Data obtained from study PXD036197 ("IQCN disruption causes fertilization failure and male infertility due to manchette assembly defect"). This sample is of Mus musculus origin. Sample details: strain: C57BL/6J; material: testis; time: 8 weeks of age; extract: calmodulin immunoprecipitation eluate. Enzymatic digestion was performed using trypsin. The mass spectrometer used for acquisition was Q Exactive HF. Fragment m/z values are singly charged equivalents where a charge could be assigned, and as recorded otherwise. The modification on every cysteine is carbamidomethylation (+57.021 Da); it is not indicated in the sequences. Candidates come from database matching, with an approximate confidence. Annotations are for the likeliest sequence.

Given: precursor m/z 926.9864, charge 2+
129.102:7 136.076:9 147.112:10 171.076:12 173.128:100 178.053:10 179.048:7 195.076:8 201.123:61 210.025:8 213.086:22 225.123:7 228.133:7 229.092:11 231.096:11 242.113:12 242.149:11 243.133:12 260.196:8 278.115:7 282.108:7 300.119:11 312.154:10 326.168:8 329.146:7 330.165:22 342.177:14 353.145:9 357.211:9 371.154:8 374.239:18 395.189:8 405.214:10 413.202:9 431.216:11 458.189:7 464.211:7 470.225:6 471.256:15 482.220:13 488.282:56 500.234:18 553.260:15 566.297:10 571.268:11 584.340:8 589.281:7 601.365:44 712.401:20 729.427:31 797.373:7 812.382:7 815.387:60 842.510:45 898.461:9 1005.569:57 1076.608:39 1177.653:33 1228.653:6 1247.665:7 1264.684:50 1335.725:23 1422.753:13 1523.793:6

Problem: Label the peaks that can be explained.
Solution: y_1+ +K = 147.112; y_2+ +L = 260.196; y_3+ +N = 374.239; y_4+ +N = 488.282; y_5+ +I = 601.365; y_6+ +Q = 729.427; y_7+ +L = 842.510; y_8+ +Y = 1005.569; y_9+ +A = 1076.608; y_10+ +T = 1177.653; y_11+ +S = 1264.684; y_12+ +A = 1335.725; y_13+ +S = 1422.753; y_14+ +T = 1523.793; b_2+ +SL = 201.123; b_3+ +E = 330.165; b_4+ +T = 431.216; b_6+ +SA = 589.281; y_1-H2O+ = 129.102; y_3-NH3+ = 357.211; y_4-NH3+ = 471.256; y_5-NH3+ = 584.340; y_6-NH3+ = 712.401; y_11-NH3+ = 1247.665; b_3-H2O+ = 312.154; b_4-H2O+ = 413.202; b_5-H2O+ = 500.234; b_6-H2O+ = 571.268; a_2+ = 173.128; int. ET-H2O = 213.086; int. LE-H2O = 225.123; int. IN = 228.133; int. NN = 229.092; int. ET = 231.096; int. LQ = 242.149; int. LE = 243.133; int. INN = 342.177; int. YLQ = 405.214; immonium Y = 136.076

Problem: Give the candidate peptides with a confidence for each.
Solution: SLETSASTAYLQINNLK - 0.99